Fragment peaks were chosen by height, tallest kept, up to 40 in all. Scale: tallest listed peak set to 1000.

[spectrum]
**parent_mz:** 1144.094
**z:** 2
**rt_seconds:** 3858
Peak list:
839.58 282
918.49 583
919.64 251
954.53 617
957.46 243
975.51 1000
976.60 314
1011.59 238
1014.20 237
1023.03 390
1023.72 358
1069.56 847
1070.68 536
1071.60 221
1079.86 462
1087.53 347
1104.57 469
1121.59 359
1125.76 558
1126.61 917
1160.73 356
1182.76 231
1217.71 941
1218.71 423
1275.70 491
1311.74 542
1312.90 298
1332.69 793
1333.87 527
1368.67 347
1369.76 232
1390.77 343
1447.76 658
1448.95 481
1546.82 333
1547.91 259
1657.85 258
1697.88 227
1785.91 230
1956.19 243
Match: IKLEQQVDDLEGSLEQEK[Carboxymethyl]K [65%]
Precursor neutral mass: 2286.173 Da
Matched peaks: y10 (1218.71), y17++ (1023.72), y18++ (1087.53), b7 (839.58), b8 (954.53), b9 (1069.56), b10 (1182.76), b11 (1311.74), b12 (1368.67), b15 (1697.88), y14-H2O (1657.85), y15-H2O (1785.91), b9 isotope (1070.68), b11 isotope (1312.90), b12 isotope (1369.76)

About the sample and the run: The analysed material came from Mus musculus. Proteins were proteolysed with trypsin. Spectra were acquired by CID fragmentation; the instrument was LTQ Orbitrap Elite. Fragments were measured at unit resolution, so match them within 0.5 m/z.